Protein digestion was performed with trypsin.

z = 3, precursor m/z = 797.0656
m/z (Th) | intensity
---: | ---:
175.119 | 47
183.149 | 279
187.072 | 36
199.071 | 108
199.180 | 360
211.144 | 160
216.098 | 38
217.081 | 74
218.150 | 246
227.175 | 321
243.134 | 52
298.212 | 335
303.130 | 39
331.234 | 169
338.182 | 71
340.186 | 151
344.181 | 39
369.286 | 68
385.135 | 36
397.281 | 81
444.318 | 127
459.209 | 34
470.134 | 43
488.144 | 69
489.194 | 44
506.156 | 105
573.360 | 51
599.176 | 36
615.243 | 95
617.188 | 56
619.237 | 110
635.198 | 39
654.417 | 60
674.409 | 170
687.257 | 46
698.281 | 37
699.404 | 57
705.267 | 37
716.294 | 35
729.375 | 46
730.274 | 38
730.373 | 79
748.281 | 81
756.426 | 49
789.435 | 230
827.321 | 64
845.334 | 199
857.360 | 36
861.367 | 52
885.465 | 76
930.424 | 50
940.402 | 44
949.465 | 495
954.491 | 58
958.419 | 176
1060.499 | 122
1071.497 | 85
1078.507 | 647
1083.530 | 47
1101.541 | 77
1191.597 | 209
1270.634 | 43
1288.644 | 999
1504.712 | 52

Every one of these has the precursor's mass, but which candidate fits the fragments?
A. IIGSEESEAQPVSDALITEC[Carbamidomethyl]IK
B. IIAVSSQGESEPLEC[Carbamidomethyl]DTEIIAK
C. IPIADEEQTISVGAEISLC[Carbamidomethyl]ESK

IIAVSSQGESEPLEC[Carbamidomethyl]DTEIIAK, candidate B. Per candidate, the matched b and y ions number 1 for A, 18 for B and 1 for C.

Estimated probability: 0.99
Ions assigned:
y11	1288.644
y9	1078.507
y8	949.465
a2	199.180
b3	298.212
b2	227.175
int PL-CO	183.149
y2	218.150
y7	789.435
y10	1191.597
y6	674.409
y3	331.234
int PL	211.144
int EPL	340.186
y4	444.318
y9-H2O	1060.499
int ES-H2O	199.071
int EC[Carbamidomethyl]DT	506.156
int PLEC[Carbamidomethyl]D	615.243
b4	397.281
b11	1101.541
b9	885.465
int ES	217.081
a4	369.286
b10-H2O	954.491
b7	699.404
int LE	243.134
y13	1504.712
y5	573.360
b8	756.426
b11-H2O	1083.530
y11-H2O	1270.634
int TEI	344.181
int SSQ	303.130
int SQ	216.098
int GE	187.072
int PLEC[Carbamidomethyl]DT	716.294
int DTEI	459.209